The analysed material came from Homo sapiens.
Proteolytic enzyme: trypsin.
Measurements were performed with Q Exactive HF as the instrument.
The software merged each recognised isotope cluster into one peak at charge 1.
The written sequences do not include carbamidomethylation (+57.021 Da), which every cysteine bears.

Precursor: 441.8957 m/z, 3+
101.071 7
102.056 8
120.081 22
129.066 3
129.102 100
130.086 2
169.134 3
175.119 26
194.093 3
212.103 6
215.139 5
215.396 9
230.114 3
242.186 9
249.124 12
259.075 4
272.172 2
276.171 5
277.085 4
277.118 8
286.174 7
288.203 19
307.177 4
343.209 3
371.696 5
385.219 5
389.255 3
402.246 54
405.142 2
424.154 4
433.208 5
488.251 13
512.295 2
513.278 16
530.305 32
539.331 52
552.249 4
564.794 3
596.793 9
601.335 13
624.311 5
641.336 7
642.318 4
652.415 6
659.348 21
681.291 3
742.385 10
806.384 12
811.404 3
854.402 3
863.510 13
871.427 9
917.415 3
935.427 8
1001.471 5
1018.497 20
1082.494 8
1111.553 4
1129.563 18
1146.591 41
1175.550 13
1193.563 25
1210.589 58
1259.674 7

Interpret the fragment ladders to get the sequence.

The precursor at m/z 441.8957, charge 3+, has a neutral mass of 1322.665 Da.

y series, read from the C-terminus, beginning at water plus a proton (19.018):
y1 175.119: +156.101 = R
y2 288.203: +113.084 = L/I
y3 402.246: +114.043 = N
y4 530.305: +128.059 = Q
y5 659.348: +129.043 = E
y6 806.384: +147.036 = M(+15.99)
y7 935.427: +129.043 = E
y8 1082.494: +147.067 = F
y9 1210.589: +128.095 = K
Remaining mass between the last y ion and MH+: 113.08 = L/I

b ladder, read from the N-terminal end, beginning with a proton (1.007):
b2 242.186: +241.179 = possibly K + L/I (order not shown)
b3 389.255: +147.069 = F

IKFEM(ox)EQNLR matches; calculated mass 1322.665 Da. The steps do not tell L from I, so the letters chosen there are not shown by the ladders.

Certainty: near certain
Fragment ions: 101.07: immonium Q; 102.06: immonium E; 120.08: immonium F; 175.12: y_1+; 242.19: b_2+; 249.12: internal FE-CO; 259.08: internal EM(ox)-H2O; 276.17: internal KF; 277.09: internal EM(ox); 277.12: internal FE; 288.20: y_2+; 385.22: y_3-NH3+; 389.26: b_3+; 402.25: y_3+; 405.14: internal M(ox)EQ; 424.15: internal FEM(ox); 512.30: y_4-H2O+; 513.28: y_4-NH3+; 530.31: y_4+; 552.25: internal KFEM(ox); 596.79: y_9-H2O++; 601.34: b_5-CH4SO+; 641.34: y_5-H2O+; 642.32: y_5-NH3+; 659.35: y_5+; 742.39: y_6-CH4SO+; 806.38: y_6+; 871.43: y_7-CH4SO+; 917.42: y_7-H2O+; 935.43: y_7+; 1018.50: y_8-CH4SO+; 1082.49: y_8+; 1146.59: y_9-CH4SO+; 1193.56: y_9-NH3+; 1210.59: y_9+